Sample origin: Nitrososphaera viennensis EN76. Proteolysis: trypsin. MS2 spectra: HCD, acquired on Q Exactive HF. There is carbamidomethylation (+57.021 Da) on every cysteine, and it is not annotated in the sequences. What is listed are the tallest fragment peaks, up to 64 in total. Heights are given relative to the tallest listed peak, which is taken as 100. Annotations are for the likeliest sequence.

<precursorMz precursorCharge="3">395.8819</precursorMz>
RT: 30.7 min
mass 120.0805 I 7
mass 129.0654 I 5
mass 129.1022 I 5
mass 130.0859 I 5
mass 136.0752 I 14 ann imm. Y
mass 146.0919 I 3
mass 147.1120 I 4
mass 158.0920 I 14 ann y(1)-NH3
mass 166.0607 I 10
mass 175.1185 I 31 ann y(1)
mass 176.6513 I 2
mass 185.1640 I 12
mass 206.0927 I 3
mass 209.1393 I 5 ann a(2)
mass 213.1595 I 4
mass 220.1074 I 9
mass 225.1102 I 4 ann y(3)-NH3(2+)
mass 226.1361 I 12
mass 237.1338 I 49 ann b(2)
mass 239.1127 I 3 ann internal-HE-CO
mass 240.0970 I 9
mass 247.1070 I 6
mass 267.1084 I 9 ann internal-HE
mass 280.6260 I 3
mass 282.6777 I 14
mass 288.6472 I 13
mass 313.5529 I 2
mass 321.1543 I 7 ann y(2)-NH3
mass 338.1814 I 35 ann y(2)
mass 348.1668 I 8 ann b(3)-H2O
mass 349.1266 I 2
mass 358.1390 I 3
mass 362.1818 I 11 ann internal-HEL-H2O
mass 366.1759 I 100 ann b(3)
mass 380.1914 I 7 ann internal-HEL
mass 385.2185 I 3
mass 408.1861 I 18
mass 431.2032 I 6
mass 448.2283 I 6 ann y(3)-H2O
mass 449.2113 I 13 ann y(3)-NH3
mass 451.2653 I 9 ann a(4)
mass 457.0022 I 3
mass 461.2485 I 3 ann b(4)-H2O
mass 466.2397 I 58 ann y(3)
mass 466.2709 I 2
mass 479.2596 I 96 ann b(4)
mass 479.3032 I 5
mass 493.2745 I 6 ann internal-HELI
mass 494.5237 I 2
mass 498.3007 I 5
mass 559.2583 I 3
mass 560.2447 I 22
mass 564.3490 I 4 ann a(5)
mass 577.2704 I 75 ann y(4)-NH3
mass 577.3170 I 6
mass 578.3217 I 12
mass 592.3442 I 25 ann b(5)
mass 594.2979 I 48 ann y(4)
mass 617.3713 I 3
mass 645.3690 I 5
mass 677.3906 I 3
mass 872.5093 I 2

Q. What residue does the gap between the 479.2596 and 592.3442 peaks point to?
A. The residue matching the gap of 113.0846 is leucine or isoleucine (L/I), residue mass 113.0841.

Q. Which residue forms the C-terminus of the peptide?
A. Arginine, written R.

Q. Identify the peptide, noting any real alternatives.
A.
- VHELIQQYR, 99%

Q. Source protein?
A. Multifunctional fusion protein (rpoA, A0A060HJ87), residues 722 to 730.

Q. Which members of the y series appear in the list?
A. y1, y2, y3 and y4.